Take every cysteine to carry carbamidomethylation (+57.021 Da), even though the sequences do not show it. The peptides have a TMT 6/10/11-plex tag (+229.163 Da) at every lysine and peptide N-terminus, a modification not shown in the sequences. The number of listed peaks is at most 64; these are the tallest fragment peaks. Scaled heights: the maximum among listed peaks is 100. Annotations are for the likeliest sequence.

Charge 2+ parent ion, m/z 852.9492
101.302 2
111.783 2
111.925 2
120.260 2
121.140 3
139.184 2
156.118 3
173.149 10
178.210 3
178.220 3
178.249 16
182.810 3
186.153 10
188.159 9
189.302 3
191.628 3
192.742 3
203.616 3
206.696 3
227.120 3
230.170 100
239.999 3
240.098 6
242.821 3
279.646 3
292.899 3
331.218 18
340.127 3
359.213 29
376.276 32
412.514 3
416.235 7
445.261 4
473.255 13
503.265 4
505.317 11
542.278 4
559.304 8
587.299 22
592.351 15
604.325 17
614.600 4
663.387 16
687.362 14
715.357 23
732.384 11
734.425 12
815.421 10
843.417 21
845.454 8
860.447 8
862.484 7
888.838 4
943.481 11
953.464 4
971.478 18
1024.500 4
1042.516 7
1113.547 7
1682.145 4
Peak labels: 230.170 = cleaved tag, 331.218 = a1, 359.213 = b1, 376.276 = y1, 416.235 = b2, 445.261 = a3, 473.255 = b3, 505.317 = y2, 559.304 = a4, 587.299 = b4, 592.351 = y3, 663.387 = y4, 687.362 = a5, 715.357 = b5, 734.425 = y5, 815.421 = a6, 843.417 = b6, 845.454 = y6-NH3, 862.484 = y6, 943.481 = a7, 953.464 = b7-H2O, 971.478 = b7, 1024.500 = b8-H2O, 1042.516 = b8, 1113.547 = b9
Likeliest peptide: EGGNQQQAASEK - 99%
Elemental formula: C64[13C]8H119N19[15N]2O26
Cleavages seen: 11 of 11
Protein match: Golgin subfamily A member 4 (GOLGA4, Q13439)
Position in protein: 1326-1337
Precursor neutral mass: 1703.884 Da
Order taken from the database: none

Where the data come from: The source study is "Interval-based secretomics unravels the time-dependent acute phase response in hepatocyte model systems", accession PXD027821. Sample from Homo sapiens. Conditions of this sample: material: secretome (cell culture supernatant). The sample was digested using trypsin. Acquired on Q Exactive.